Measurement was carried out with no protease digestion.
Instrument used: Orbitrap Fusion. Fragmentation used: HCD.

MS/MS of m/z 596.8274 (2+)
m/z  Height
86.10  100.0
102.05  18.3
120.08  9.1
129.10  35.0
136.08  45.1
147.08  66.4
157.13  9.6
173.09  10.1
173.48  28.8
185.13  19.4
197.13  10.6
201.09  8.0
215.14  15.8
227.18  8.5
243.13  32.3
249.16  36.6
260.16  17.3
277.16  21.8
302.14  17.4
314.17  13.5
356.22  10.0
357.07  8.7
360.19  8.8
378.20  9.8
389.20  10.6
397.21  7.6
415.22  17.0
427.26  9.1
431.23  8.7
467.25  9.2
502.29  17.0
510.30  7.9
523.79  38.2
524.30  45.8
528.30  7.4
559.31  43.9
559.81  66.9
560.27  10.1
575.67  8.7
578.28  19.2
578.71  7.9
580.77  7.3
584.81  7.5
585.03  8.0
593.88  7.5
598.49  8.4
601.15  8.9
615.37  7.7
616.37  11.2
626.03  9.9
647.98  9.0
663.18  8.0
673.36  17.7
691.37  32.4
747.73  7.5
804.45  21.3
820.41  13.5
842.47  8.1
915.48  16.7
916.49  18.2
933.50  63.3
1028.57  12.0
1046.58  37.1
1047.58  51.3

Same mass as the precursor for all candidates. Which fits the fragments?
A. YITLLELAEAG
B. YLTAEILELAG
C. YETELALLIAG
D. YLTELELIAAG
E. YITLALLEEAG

B; YLTAEILELAG. Count the b and y ions that match: 5 for A, 12 for B, 5 for C, 5 for D and 5 for E.

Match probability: 99%
Fragment ions: 147.08 (y2) | 260.16 (y3) | 389.20 (y4) | 502.29 (y5) | 615.37 (y6) | 277.16 (b2) | 378.20 (b3) | 578.28 (b5) | 691.37 (b6) | 804.45 (b7) | 933.50 (b8) | 1046.58 (b9) | 360.19 (b3-18) | 431.23 (b4-18) | 560.27 (b5-18) | 673.36 (b6-18) | 915.48 (b8-18) | 1028.57 (b9-18) | 249.16 (a2) | 157.13 (int(LA-28)) | 173.09 (int(TA)) | 185.13 (int(LA)) | 197.13 (int(LT-18)) | 201.09 (int(AE)) | 215.14 (int(LT)) | 227.18 (int(IL)) | 243.13 (int(EI)) | 302.14 (int(TAE)) | 314.17 (int(AEI)) | 356.22 (int(EIL)) | 415.22 (int(LTAE)) | 427.26 (int(AEIL)) | 86.10 (imm L/I) | 102.05 (imm E) | 136.08 (imm Y) | 916.49 (b8-18+i)